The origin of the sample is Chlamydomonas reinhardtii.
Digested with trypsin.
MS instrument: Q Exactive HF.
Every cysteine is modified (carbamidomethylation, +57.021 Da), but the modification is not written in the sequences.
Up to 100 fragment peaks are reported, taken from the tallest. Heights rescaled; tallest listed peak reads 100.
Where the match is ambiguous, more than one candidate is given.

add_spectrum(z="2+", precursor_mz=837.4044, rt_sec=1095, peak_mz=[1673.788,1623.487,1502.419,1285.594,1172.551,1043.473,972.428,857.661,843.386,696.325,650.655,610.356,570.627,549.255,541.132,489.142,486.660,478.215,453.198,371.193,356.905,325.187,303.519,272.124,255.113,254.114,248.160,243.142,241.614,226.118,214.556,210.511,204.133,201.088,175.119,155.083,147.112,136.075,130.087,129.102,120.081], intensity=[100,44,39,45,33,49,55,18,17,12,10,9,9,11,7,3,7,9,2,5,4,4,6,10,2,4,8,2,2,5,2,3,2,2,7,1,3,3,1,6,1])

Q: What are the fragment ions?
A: 147.112 = y_1+ +K, 248.160 = y_2+ +T, 478.215 = y_4+ +DD, 549.255 = y_5+ +A, 696.325 = y_6+ +F, 843.386 = y_7+ +F, 972.428 = y_8+ +E, 1043.473 = y_9+ +A, 1285.594 = y_11+ +NK, 129.102 = y_1-H2O+, 130.087 = y_1-NH3+, 272.124 = b_3-H2O+, 371.193 = b_4-H2O+, 201.088 = int. AE, 120.081 = imm(F)

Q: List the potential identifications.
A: TSTVNKAEFFADDTK - 99%

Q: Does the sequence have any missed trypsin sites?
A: Cleavage did not occur after K6; the total is 1.